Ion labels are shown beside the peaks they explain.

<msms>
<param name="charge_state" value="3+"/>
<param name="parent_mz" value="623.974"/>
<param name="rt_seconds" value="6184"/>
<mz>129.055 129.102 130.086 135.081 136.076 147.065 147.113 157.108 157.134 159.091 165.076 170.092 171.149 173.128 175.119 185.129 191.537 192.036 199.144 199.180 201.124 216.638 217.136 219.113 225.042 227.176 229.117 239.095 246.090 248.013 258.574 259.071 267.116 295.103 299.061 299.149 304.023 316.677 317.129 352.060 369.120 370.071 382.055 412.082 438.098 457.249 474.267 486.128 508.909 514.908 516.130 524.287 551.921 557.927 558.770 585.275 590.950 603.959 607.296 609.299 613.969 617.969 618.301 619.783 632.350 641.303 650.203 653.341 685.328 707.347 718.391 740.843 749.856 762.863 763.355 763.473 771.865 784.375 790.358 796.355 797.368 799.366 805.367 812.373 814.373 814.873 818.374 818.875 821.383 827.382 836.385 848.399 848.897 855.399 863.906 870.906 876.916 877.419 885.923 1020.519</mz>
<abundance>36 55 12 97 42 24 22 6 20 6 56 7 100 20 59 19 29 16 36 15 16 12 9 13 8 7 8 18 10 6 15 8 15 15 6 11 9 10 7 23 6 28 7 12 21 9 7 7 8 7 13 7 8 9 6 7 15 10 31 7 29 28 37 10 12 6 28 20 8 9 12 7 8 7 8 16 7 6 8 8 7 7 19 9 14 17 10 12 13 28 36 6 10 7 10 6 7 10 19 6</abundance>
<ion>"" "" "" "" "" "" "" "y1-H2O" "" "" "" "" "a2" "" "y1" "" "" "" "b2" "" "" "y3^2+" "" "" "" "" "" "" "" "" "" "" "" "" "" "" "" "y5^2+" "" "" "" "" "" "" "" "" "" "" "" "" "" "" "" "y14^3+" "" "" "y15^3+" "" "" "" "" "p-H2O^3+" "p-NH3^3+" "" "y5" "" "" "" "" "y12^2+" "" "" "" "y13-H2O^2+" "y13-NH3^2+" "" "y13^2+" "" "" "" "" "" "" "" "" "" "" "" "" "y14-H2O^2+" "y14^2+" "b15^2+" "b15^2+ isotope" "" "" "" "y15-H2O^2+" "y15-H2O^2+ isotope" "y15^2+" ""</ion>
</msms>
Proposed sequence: VVEEAPSIFLDAETRR plus a calcium ion in place of two protons (+37.947 Da), site not determined (toss-up)
Neutral mass: 1868.900 Da

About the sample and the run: The study's record names Homo sapiens and Mus musculus. Digest: trypsin. Measurements were performed with Q Exactive as the instrument.